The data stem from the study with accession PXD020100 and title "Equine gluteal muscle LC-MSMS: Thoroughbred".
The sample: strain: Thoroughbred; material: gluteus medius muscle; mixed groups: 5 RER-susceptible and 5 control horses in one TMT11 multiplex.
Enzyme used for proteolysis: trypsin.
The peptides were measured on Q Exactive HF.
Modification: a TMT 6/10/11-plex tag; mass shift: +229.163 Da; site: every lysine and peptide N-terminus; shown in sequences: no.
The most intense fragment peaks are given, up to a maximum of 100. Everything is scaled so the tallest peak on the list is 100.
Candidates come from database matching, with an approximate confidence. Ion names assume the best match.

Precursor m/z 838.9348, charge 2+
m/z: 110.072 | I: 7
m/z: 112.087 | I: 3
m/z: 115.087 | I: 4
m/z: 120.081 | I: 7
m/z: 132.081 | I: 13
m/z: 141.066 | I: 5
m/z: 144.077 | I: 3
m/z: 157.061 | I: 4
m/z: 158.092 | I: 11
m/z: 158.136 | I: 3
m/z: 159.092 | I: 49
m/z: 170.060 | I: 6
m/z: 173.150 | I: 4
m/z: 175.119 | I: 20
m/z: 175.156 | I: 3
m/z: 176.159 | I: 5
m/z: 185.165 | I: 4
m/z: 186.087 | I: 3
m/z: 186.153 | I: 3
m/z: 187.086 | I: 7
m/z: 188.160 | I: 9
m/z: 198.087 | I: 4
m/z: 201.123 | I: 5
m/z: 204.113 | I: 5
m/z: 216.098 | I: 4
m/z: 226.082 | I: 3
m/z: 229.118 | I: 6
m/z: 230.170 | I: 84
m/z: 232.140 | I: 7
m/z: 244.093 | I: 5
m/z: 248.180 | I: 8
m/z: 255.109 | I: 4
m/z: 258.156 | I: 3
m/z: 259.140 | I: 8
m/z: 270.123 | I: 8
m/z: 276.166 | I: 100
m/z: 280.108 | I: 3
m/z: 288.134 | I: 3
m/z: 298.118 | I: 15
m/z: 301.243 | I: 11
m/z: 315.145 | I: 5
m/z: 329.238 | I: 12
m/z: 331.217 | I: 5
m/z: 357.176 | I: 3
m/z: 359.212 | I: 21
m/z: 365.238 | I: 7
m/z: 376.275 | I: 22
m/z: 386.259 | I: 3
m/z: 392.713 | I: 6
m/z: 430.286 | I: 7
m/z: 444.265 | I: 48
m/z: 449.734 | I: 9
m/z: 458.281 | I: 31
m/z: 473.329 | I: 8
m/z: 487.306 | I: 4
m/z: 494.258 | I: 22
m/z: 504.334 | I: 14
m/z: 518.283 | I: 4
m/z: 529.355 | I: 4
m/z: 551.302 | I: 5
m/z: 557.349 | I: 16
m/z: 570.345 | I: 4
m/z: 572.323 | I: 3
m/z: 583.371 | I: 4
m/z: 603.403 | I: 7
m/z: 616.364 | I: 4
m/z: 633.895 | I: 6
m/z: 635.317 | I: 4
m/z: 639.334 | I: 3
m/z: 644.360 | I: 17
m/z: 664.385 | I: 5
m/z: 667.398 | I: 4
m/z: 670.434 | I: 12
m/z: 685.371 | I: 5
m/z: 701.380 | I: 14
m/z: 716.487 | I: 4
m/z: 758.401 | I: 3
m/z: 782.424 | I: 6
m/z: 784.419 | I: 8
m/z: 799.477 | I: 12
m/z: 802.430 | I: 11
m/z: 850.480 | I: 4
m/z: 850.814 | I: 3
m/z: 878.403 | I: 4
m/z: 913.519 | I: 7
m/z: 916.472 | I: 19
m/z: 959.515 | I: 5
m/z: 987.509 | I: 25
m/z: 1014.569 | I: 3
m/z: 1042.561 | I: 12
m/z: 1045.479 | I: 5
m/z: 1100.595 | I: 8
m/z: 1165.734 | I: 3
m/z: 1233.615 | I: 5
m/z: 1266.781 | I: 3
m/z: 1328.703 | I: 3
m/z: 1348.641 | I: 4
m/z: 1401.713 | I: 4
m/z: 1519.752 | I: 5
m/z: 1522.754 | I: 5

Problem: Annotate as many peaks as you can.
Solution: 175.119 y1; 276.166 y2; 635.317 y5; 878.403 y7; 1233.615 y10; 1348.641 y11; 329.238 b1; 444.265 b2; 557.349 b3; 670.434 b4; 799.477 b5; 913.519 b6; 1042.561 b7; 1401.713 b10; 158.092 y1-NH3; 258.156 y2-H2O; 259.140 y2-NH3; 301.243 a1; 529.355 a3; 1014.569 a7; 357.176 internal-LEN; 112.087 imm. R-NH3; 230.170 whole tag

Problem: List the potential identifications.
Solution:
* VDILENEIMDTR - secure

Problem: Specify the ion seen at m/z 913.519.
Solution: m/z 913.519 is assigned as b6, that is, the first 6 residues (VDILEN), charge 1+.

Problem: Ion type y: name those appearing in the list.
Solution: y1, y2, y5, y7, y10 and y11.

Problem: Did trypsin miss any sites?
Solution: None were missed.